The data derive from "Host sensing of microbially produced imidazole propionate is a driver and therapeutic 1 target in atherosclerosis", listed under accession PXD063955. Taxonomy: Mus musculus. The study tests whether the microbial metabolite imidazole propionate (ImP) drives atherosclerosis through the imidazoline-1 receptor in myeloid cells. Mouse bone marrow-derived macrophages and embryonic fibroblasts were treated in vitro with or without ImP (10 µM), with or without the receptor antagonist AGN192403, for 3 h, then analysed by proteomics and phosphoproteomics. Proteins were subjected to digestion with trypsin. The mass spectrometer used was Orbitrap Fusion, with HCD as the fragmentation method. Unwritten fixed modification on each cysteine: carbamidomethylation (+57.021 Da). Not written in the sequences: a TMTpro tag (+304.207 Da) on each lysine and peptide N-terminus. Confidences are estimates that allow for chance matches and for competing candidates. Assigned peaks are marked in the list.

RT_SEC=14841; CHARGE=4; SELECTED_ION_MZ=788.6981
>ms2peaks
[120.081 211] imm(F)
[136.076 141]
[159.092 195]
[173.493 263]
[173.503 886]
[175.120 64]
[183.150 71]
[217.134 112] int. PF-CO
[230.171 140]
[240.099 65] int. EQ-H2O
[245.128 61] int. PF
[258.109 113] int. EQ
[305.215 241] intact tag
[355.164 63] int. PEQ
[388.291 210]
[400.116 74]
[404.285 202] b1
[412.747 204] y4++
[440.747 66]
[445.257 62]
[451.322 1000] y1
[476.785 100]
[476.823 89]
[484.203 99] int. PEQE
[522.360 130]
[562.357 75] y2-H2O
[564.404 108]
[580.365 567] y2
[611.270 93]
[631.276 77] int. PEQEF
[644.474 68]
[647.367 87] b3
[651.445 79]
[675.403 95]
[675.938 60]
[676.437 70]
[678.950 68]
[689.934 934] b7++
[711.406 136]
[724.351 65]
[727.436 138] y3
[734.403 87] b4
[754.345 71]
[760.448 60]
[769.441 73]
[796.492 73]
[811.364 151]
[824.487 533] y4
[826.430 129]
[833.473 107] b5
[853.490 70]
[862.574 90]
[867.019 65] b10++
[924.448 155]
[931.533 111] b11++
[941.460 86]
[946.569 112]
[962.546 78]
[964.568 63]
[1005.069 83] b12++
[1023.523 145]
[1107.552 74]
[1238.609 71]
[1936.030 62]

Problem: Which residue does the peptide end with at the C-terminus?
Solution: Lysine, written K.

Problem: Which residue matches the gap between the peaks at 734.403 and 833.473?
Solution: A gap of 99.070 fits valine (V), residue mass 99.068.

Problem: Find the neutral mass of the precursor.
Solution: It is 3150.763 Da, since (m/z − 1.00728) × 4 gives that value.

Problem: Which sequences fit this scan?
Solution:
  VNESVIKPEQEFFTAPFEK [probable, 90%]

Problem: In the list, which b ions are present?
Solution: b1, b3, b4, b5, b7, b10, b11 and b12.